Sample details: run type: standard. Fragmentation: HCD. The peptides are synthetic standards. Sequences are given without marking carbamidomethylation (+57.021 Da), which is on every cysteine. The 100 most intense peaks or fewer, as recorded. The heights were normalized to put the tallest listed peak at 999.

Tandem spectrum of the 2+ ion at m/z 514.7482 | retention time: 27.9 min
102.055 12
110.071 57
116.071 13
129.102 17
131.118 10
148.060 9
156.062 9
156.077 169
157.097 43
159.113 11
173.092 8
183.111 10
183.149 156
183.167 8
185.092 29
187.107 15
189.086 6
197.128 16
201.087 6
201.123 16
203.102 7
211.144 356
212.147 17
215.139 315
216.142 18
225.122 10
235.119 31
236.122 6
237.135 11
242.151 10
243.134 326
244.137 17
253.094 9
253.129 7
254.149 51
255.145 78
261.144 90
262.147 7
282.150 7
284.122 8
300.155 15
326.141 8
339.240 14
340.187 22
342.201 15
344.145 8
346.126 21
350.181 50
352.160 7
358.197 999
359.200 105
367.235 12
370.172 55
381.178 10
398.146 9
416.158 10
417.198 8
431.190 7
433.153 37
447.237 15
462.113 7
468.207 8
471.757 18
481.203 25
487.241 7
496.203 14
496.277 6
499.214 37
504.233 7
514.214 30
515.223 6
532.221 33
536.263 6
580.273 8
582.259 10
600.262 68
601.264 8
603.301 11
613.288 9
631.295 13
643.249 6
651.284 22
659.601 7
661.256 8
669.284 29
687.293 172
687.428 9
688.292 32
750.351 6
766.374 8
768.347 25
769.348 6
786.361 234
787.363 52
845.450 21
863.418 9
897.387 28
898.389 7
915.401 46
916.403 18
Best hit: LEVSTEDVH
Confidence: 0.99
Calculated mass: 1027.4822 Da | Backbone bonds with an ion: 8 of 8 | Neutral mass: 1027.482 Da | Residues whose order the peaks leave open: none
Labelled peaks: y1 = 156.077, y2 = 255.145, y3 = 370.172, y4 = 499.214, y5 = 600.262, y6 = 687.293, y7 = 786.361, y8 = 915.401, b2 = 243.134, b3 = 342.201, y2-H2O = 237.135, y3-H2O = 352.160, y4-H2O = 481.203, y6-H2O = 669.284, y7-H2O = 768.347, y8-H2O = 897.387, b2-H2O = 225.122, a2 = 215.139, int VS-CO = 159.113, int VS = 187.107, int ST = 189.086, int EDV = 344.145, int TED = 346.126, int EVST = 417.198, int STED = 433.153, imm. E = 102.055, imm. H = 110.071, a2 13C = 216.142, b2 13C = 244.137, y5 13C = 601.264, y6 13C = 688.292, y7-H2O 13C = 769.348, y7 13C = 787.363, y8-H2O 13C = 898.389, y8 13C = 916.403